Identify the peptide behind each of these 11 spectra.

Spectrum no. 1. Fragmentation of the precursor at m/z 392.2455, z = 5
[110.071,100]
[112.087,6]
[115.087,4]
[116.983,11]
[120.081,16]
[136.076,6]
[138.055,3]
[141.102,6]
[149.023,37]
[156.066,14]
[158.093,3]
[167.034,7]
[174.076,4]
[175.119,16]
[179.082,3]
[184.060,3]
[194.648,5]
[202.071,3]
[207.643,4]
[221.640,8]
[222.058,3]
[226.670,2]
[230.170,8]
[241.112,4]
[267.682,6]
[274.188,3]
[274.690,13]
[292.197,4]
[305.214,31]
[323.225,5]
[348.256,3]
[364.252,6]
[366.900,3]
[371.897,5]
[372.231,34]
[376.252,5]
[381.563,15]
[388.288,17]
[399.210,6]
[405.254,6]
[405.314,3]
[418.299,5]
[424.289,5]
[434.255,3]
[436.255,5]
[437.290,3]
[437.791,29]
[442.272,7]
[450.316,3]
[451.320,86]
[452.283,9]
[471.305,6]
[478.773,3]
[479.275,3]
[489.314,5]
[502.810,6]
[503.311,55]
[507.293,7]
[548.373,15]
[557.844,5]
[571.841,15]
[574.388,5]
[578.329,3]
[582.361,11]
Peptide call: [TMTpro]-HK[TMTpro]MHVPAPK[TMTpro]
Estimated confidence: 95%
Mods: a TMTpro tag on the N-terminus, a TMTpro tag on K2 and a TMTpro tag on K9
Mass error: -0.1 ppm
Intensity explained: 52%
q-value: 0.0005
Stretches of unproven order: V5-A7
Matched peaks: 451.320 [y1 +K[TMTpro]]; 548.373 [y2 +P]; 274.690 [y2^2]; 442.272 [b1 +[TMTpro]-H]; 221.640 [b1^2]; 437.791 [b2^2 +K[TMTpro]]; 292.197 [b2^3]; 503.311 [b3^2 +M]; 571.841 [b4^2 +H]; 381.563 [b4^3]; 110.071 [H immonium]; 305.214 [cleaved tag]

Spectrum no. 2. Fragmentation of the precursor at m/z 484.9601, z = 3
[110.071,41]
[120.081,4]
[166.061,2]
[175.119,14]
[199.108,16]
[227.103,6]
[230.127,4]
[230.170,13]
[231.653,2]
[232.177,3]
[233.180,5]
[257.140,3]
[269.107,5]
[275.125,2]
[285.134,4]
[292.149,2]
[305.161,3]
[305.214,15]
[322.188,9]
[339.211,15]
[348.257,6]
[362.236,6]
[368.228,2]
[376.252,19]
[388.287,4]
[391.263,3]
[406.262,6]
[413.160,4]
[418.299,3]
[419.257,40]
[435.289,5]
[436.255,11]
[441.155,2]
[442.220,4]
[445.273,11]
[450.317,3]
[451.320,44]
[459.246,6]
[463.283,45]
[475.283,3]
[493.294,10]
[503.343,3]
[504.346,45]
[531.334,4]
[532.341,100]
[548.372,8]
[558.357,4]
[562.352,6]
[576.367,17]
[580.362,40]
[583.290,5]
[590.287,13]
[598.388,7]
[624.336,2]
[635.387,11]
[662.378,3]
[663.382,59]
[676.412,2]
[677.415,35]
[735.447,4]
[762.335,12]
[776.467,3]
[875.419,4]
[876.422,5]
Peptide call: [TMTpro]-GGIMLPEK[TMTpro]
Estimated confidence: 99%
Mods: a TMTpro tag on the N-terminus and a TMTpro tag on K8
Mass error: -5.7 ppm
Intensity explained: 56%
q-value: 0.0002
Stretches of unproven order: none
Matched peaks: 451.320 [y1 +K[TMTpro]]; 580.362 [y2 +E]; 677.415 [y3 +P]; 339.211 [y3^2]; 362.236 [b1 +[TMTpro]-G]; 419.257 [b2 +G]; 532.341 [b3 +I]; 663.382 [b4 +M]; 776.467 [b5 +L]; 562.352 [y2-18]; 391.263 [a2]; 504.346 [a3]; 635.387 [a4]; 199.108 [int(PE-28)]; 227.103 [int(PE)]; 305.214 [cleaved tag]

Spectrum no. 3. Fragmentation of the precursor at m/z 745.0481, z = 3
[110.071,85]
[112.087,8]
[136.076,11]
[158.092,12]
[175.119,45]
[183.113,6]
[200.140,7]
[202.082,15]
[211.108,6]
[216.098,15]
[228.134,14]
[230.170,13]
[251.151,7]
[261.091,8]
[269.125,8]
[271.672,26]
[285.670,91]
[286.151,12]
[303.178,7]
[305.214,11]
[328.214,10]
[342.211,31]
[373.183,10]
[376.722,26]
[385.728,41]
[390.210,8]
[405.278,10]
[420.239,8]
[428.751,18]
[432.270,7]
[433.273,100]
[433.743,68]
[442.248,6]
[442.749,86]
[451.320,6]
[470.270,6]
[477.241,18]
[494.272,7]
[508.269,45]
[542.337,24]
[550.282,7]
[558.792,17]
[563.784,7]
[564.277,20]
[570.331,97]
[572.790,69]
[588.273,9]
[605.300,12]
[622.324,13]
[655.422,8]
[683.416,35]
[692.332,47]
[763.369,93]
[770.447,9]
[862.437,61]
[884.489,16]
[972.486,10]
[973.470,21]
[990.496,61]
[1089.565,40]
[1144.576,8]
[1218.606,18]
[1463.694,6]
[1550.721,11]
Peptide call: [TMTpro]-QHLSNMEVQVASQSSQR
Estimated confidence: 99%
Mods: a TMTpro tag on the N-terminus
Mass error: -0.8 ppm
Intensity explained: 90%
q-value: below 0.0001
Stretches of unproven order: none
Matched peaks: 175.119 [y1 +R]; 303.178 [y2 +Q]; 390.210 [y3 +S]; 477.241 [y4 +S]; 605.300 [y5 +Q]; 692.332 [y6 +S]; 763.369 [y7 +A]; 862.437 [y8 +V]; 990.496 [y9 +Q]; 1089.565 [y10 +V]; 1218.606 [y11 +E]; 1463.694 [y13 +NM]; 1550.721 [y14 +S]; 433.273 [b1 +[TMTpro]-Q]; 570.331 [b2 +H]; 285.670 [b2^2]; 683.416 [b3 +L]; 342.211 [b3^2]; 770.447 [b4 +S]; 385.728 [b4^2]; 884.489 [b5 +N]; 442.749 [b5^2]; 508.269 [b6^2 +M]; 1144.576 [b7 +E]; 572.790 [b7^2]; 622.324 [b8^2 +V]; 158.092 [y1-17]; 286.151 [y2-17]; 373.183 [y3-17]; 588.273 [y5-17]; 972.486 [y9-18]; 973.470 [y9-17]; 376.722 [b4-18^2]; 433.743 [b5-18^2]; 563.784 [b7-18^2]; 564.277 [b7-17^2]; 405.278 [a1]; 542.337 [a2]; 655.422 [a3]; 200.140 [int(VQ-28)]; 202.082 [int(SN)]; 216.098 [int(SQ)]; 228.134 [int(VQ)]; 251.151 [int(HL)]; 261.091 [int(ME)]; 110.071 [H immonium]; 112.087 [R-17 immonium]; 305.214 [cleaved tag]

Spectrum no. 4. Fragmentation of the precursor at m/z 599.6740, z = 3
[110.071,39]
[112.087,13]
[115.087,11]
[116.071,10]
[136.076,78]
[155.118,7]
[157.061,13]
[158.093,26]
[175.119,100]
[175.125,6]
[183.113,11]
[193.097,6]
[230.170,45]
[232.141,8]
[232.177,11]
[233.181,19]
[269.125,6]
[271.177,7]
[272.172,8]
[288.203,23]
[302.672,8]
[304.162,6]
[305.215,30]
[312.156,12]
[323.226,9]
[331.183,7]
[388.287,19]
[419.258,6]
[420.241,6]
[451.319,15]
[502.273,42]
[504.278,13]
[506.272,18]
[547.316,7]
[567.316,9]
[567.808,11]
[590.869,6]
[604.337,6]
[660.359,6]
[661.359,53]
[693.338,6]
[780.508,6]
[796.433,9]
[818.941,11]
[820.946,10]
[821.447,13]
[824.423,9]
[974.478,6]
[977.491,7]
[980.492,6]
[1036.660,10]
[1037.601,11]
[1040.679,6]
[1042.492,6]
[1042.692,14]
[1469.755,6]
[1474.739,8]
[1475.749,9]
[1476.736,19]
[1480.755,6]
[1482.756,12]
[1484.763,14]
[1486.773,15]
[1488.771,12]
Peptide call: [TMTpro]-ESAK[TMTpro]VGDQAQR
Estimated confidence: 90%
Mods: a TMTpro tag on the N-terminus and a TMTpro tag on K4
Mass error: -2.0 ppm
Intensity explained: 22%
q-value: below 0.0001
Stretches of unproven order: E1-G6, Q8-Q10
Matched peaks: 175.119 [y1 +R]; 502.273 [y4 +QAQ]; 590.869 [b6^2]; 158.093 [y1-17]; 112.087 [R-17 immonium]; 305.215 [cleaved tag]

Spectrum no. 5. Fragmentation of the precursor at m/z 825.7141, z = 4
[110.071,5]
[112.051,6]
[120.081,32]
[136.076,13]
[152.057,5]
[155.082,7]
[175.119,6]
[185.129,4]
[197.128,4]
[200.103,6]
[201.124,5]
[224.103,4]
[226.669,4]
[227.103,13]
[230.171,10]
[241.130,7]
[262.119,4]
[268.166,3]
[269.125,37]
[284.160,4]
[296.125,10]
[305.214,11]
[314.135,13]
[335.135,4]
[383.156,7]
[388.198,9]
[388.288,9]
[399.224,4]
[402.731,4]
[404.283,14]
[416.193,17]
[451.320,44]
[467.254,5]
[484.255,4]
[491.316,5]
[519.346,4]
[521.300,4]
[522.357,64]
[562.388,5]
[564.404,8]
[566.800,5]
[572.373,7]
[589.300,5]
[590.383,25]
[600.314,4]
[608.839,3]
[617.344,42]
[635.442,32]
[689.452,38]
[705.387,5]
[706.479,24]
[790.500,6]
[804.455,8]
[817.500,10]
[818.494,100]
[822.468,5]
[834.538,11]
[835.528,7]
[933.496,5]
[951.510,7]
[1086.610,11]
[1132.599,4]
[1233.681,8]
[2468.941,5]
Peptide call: [TMTpro]-VSVVEPGNFIAATSLYSPESIQAIAK[TMTpro]
Estimated confidence: 90%
Mods: a TMTpro tag on the N-terminus and a TMTpro tag on K26
Mass error: -1.1 ppm
Intensity explained: 72%
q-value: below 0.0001
Stretches of unproven order: P6-N8, I10-I21
Matched peaks: 451.320 [y1 +K[TMTpro]]; 522.357 [y2 +A]; 635.442 [y3 +I]; 706.479 [y4 +A]; 834.538 [y5 +Q]; 404.283 [b1 +[TMTpro]-V]; 491.316 [b2 +S]; 590.383 [b3 +V]; 689.452 [b4 +V]; 818.494 [b5 +E]; 1086.610 [b8 +PGN]; 1233.681 [b9 +F]; 572.373 [b3-18]; 562.388 [a3]; 790.500 [a5]; 155.082 [int(PG)]; 185.129 [int(IA)]; 200.103 [int(QA)]; 201.124 [int(SL)]; 227.103 [int(EP)]; 262.119 [int(NF)]; 269.125 [int(PGN)]; 296.125 [int(SPE-18)]; 314.135 [int(SPE)]; 416.193 [int(PGNF)]; 600.314 [int(PGNFIA)]; 120.081 [F immonium]; 136.076 [Y immonium]; 305.214 [cleaved tag]

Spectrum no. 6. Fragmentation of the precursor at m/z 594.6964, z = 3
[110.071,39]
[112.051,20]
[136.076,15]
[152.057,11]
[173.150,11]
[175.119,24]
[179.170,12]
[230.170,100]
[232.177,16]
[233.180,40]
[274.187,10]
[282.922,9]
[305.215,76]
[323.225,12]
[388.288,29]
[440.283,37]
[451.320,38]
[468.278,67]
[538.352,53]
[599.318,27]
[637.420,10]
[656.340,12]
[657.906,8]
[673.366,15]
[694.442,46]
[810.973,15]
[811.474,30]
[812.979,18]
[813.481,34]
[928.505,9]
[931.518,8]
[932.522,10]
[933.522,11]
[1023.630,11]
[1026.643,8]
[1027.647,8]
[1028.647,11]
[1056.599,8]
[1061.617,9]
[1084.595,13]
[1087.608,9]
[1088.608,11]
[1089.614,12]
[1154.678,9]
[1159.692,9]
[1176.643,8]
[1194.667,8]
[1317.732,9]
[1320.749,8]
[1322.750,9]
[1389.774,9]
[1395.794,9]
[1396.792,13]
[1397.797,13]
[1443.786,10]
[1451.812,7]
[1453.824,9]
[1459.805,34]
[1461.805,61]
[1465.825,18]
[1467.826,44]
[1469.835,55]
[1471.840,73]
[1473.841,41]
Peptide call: [TMTpro]-YMGK[TMTpro]GVSK[TMTpro]
Estimated confidence: 99%
Mods: a TMTpro tag on the N-terminus, a TMTpro tag on K4 and a TMTpro tag on K8
Mass error: -1.0 ppm
Intensity explained: 27%
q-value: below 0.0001
Stretches of unproven order: none
Matched peaks: 451.320 [y1 +K[TMTpro]]; 538.352 [y2 +S]; 637.420 [y3 +V]; 694.442 [y4 +G]; 657.906 [y7^2 +MGK[TMTpro]]; 468.278 [b1 +[TMTpro]-Y]; 599.318 [b2 +M]; 656.340 [b3 +G]; 440.283 [a1]; 136.076 [Y immonium]; 305.215 [cleaved tag]

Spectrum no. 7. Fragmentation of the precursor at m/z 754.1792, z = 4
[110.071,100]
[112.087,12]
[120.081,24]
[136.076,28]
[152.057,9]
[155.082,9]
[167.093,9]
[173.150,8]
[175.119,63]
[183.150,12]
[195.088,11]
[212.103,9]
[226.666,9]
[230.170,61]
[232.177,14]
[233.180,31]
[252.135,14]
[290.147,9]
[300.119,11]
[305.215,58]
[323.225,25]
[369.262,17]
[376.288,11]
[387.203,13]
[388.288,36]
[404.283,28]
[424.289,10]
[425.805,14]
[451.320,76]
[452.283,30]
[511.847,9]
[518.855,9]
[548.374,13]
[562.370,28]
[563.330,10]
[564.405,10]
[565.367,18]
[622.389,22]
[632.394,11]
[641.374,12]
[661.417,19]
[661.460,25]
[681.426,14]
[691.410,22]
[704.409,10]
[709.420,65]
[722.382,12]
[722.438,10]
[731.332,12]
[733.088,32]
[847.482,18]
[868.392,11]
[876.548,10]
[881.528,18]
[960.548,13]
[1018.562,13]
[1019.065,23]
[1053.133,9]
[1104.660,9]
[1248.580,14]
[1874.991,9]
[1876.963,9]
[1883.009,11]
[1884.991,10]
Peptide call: [TMTpro]-FIGSPPGYVGHEEGGQLTK[TMTpro]K[TMTpro]
Estimated confidence: 90%
Mods: a TMTpro tag on the N-terminus, a TMTpro tag on K19 and a TMTpro tag on K20
Mass error: +0.7 ppm
Intensity explained: 40%
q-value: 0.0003
Stretches of unproven order: P5-G7, Y8-K19
Matched peaks: 451.320 [y1 +K[TMTpro]]; 452.283 [b1 +[TMTpro]-F]; 565.367 [b2 +I]; 622.389 [b3 +G]; 709.420 [b4 +S]; 960.548 [b7 +PPG]; 1019.065 [y13-17^2]; 691.410 [b4-18]; 424.289 [a1]; 681.426 [a4]; 252.135 [int(PPG)]; 110.071 [H immonium]; 120.081 [F immonium]; 136.076 [Y immonium]; 305.215 [cleaved tag]

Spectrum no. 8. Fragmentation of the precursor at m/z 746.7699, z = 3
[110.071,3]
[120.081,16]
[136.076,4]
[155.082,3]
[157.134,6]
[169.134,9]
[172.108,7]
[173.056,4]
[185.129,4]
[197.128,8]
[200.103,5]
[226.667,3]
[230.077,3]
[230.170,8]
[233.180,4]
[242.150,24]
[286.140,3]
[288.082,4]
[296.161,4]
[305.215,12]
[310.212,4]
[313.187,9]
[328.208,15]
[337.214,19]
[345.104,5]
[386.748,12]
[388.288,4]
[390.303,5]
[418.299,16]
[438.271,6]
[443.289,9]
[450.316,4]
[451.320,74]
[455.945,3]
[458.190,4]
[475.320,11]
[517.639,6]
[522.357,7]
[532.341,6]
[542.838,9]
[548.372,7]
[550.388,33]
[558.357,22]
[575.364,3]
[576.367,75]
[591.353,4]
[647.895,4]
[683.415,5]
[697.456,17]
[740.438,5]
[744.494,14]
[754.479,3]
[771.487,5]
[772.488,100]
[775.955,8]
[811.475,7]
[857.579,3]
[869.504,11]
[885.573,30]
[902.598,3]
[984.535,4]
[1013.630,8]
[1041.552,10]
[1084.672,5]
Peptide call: [TMTpro]-LGTPVLQALGDGDFVK[TMTpro]
Estimated confidence: 99%
Mods: a TMTpro tag on the N-terminus and a TMTpro tag on K16
Mass error: -1.7 ppm
Intensity explained: 77%
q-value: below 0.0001
Stretches of unproven order: P4-V5, G12-D13
Matched peaks: 451.320 [y1 +K[TMTpro]]; 550.388 [y2 +V]; 697.456 [y3 +F]; 869.504 [y5 +GD]; 984.535 [y6 +D]; 1041.552 [y7 +G]; 418.299 [b1 +[TMTpro]-L]; 475.320 [b2 +G]; 576.367 [b3 +T]; 772.488 [b5 +PV]; 885.573 [b6 +L]; 1013.630 [b7 +Q]; 1084.672 [b8 +A]; 558.357 [b3-18]; 754.479 [b5-18]; 390.303 [a1]; 548.372 [a3]; 744.494 [a5]; 857.579 [a6]; 157.134 [int(AL-28)]; 169.134 [int(PV-28)]; 172.108 [int(QA-28)]; 173.056 [int(GD)]; 185.129 [int(AL)]; 197.128 [int(PV)]; 200.103 [int(QA)]; 230.077 [int(GDG)]; 242.150 [int(LQ)]; 286.140 [int(LGD)]; 288.082 [int(DGD)]; 310.212 [int(PVL)]; 313.187 [int(LQA)]; 345.104 [int(GDGD)]; 438.271 [int(PVLQ)]; 120.081 [F immonium]; 305.215 [cleaved tag]

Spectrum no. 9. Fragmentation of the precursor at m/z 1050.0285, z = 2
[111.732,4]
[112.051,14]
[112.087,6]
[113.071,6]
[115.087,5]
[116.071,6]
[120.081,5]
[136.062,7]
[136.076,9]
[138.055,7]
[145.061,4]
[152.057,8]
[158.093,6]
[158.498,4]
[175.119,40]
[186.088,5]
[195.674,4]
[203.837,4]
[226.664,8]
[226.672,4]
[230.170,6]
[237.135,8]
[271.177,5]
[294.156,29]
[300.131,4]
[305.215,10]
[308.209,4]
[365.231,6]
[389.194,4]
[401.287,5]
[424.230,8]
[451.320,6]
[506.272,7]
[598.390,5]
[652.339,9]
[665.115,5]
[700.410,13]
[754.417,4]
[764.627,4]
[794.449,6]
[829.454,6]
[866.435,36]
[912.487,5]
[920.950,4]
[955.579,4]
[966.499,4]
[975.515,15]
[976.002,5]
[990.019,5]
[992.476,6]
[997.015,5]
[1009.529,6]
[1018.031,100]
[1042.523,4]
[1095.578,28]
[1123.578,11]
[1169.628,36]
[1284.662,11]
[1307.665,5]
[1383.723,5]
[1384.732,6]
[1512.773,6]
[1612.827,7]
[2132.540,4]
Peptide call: [Acetyl]-AGPRVEVDGSIM[Oxidation]EGGGQILR
Estimated confidence: 90%
Mods: acetylation on the N-terminus and oxidation on M12
Mass error: -2.5 ppm
Intensity explained: 57%
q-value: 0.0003
Stretches of unproven order: A1-R4, V5-E6, V7-D8, G9-I11, G14-Q17
Matched peaks: 175.119 [y1 +R]; 401.287 [y3 +IL]; 700.410 [y7]; 829.454 [y8 +E]; 424.230 [b4]; 652.339 [b6 +VE]; 866.435 [b8 +VD]; 1123.578 [b11 +GSI]; 158.093 [y1-17]; 271.177 [y2-17]; 912.487 [y9-64]; 1169.628 [y12-64]; 1284.662 [y13-64]; 1383.723 [y14-64]; 1512.773 [y15-64]; 506.272 [b5-17]; 992.476 [b10-18]; 1095.578 [a11]; 1018.031 [prec-64^2]; 300.131 [int(GGGQ)]; 112.087 [R-17 immonium]; 1384.732 [y14-64 13C]

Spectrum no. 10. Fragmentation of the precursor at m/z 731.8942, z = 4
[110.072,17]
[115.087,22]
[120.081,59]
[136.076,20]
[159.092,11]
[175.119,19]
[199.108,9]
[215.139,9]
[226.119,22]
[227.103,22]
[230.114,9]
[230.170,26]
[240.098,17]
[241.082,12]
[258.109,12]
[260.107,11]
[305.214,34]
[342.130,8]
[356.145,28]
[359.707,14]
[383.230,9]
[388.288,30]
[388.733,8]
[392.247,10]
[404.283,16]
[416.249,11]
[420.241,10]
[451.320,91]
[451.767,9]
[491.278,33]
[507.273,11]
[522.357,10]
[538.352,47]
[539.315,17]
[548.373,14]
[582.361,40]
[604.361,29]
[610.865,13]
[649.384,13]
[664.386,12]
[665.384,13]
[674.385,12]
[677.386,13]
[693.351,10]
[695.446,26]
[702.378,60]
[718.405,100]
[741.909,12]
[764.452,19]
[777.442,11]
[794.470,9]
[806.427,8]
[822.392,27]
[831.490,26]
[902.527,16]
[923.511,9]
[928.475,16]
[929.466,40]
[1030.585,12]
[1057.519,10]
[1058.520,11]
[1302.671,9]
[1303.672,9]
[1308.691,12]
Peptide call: [TMTpro]-DALNLAQMQEQTLQLEQQSK[TMTpro]
Estimated confidence: 99%
Mods: a TMTpro tag on the N-terminus and a TMTpro tag on K20
Mass error: -3.2 ppm
Intensity explained: 35%
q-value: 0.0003
Stretches of unproven order: M8-L15
Matched peaks: 451.320 [y1 +K[TMTpro]]; 538.352 [y2 +S]; 794.470 [y4 +QQ]; 923.511 [y5 +E]; 420.241 [b1 +[TMTpro]-D]; 491.278 [b2 +A]; 604.361 [b3 +L]; 718.405 [b4 +N]; 831.490 [b5 +L]; 902.527 [b6 +A]; 1030.585 [b7 +Q]; 649.384 [y3-17]; 777.442 [y4-17]; 388.733 [y4-18^2]; 392.247 [a1]; 305.214 [cleaved tag]

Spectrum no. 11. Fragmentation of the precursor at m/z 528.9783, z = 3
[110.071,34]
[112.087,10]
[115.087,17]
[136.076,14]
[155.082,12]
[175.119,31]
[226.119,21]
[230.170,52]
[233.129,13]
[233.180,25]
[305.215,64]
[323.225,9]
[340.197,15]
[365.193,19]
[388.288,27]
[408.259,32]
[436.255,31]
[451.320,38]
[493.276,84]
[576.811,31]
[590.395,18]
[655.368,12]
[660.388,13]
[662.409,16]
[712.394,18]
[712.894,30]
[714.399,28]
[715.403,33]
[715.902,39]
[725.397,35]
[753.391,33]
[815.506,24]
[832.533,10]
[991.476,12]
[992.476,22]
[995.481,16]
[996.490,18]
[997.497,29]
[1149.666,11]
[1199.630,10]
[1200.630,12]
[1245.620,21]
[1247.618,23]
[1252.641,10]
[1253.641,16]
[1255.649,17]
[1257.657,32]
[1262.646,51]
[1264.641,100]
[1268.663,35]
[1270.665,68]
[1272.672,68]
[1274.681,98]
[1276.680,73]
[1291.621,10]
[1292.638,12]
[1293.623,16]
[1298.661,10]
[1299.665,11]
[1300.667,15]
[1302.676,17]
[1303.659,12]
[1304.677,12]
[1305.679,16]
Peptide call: [TMTpro]-MGPYPQRK[TMTpro]
Estimated confidence: 95%
Mods: a TMTpro tag on the N-terminus and a TMTpro tag on K8
Mass error: +1.7 ppm
Intensity explained: 23%
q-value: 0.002
Stretches of unproven order: P3-Y4, P5-R7
Matched peaks: 451.320 [y1 +K[TMTpro]]; 832.533 [y4 +PQR]; 1149.666 [y7 +GPY]; 436.255 [b1 +[TMTpro]-M]; 493.276 [b2 +G]; 753.391 [b4 +PY]; 590.395 [y2-17]; 815.506 [y4-17]; 408.259 [a1]; 725.397 [a4]; 112.087 [R-17 immonium]; 136.076 [Y immonium]; 305.215 [cleaved tag]

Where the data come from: The biological material was derived from Homo sapiens. The digesting enzyme was trypsin. Measured on Orbitrap Exploris 480 (HCD).